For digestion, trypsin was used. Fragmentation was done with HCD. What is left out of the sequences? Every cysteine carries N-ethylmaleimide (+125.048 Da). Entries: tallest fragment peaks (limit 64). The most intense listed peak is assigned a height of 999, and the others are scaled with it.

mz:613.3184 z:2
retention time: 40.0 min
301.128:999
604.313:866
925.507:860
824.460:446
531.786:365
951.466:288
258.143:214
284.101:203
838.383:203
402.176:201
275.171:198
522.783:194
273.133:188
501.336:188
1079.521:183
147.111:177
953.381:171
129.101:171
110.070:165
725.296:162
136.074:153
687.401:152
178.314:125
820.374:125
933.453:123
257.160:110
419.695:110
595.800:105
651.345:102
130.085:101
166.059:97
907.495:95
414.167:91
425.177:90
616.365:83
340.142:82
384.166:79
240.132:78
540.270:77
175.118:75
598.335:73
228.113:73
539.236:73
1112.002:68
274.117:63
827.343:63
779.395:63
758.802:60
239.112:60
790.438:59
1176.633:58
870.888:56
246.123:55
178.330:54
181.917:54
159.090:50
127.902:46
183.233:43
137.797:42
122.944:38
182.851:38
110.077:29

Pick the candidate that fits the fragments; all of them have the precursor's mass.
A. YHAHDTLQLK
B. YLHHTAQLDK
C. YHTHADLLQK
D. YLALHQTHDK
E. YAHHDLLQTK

YHTHADLLQK, candidate C.

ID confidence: almost certain, 99%
Marked peaks: 110.070 is imm H; 129.101 is y1-H2O; 130.085 is y1-NH3; 136.074 is imm Y; 147.111 is y1; 239.112 is int. HT; 257.160 is y2-H2O; 258.143 is y2-NH3; 273.133 is a2; 275.171 is y2; 301.128 is b2; 384.166 is b3-H2O; 402.176 is b3; 419.695 is b7^2+; 425.177 is int. THAD; 501.336 is y4; 522.783 is y9-H2O^2+; 531.786 is y9^2+; 539.236 is b4; 540.270 is b9^2+; 604.313 is p-H2O^2+; 616.365 is y5; 687.401 is y6; 725.296 is b6; 820.374 is b7-H2O; 824.460 is y7; 838.383 is b7; 907.495 is y8-H2O; 925.507 is y8; 933.453 is b8-H2O; 951.466 is b8; 1079.521 is b9